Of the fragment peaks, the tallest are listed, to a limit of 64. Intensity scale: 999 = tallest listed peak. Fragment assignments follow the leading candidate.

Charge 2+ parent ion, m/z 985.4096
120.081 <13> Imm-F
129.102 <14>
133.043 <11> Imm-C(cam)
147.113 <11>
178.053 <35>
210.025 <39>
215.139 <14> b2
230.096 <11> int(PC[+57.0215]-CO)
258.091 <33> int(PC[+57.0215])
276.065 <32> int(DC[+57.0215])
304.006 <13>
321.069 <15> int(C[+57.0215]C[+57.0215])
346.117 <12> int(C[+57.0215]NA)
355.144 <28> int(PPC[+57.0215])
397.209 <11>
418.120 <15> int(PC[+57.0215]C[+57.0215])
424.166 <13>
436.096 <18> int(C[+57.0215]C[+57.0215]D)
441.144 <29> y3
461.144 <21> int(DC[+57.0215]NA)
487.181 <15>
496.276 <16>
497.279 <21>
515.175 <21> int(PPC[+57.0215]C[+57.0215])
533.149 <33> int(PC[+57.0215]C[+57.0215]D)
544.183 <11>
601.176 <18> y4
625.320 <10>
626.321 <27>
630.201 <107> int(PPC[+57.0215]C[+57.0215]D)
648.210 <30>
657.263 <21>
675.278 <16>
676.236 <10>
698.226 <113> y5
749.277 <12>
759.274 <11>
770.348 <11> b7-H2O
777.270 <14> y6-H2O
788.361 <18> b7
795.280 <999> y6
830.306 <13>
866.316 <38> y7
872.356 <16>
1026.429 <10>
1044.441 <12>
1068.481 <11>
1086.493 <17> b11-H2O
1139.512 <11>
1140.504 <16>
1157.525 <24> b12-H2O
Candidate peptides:
  LTIDC[+57.0215]NASGATAPPC[+57.0215]C[+57.0215]DF: probable
Mods: carbamidomethylation on C5, carbamidomethylation on C15 and carbamidomethylation on C16; Formula: C80H124N22O30S3; Calculated mass: 1968.8016 Da; Mass error: +1.6 ppm; Explained intensity: 80%; Backbone bonds with an ion: 7 of 17; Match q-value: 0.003; Protein match: NACHT, LRR and PYD domains-containing protein 7 (NLRP7, Q8WX94); Position in protein: 961-978; Species: Homo sapiens; Observed mass: 1968.805 Da; Residues whose order the peaks leave open: L1-T2, I3-A7, S8-T11, C16-F18

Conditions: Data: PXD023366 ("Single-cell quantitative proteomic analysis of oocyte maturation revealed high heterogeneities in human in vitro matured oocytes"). The sample material stems from Homo sapiens. Single-cell label-free proteomics compared human oocytes at the germinal vesicle (immature) stage with metaphase II oocytes matured in vitro or in vivo, to describe protein changes during maturation and heterogeneity of in vitro matured oocytes. Several oocytes were often taken from the same donor. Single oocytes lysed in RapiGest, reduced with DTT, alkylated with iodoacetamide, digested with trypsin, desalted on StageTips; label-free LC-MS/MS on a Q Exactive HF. Digestion: trypsin. Setup: Q Exactive HF, HCD.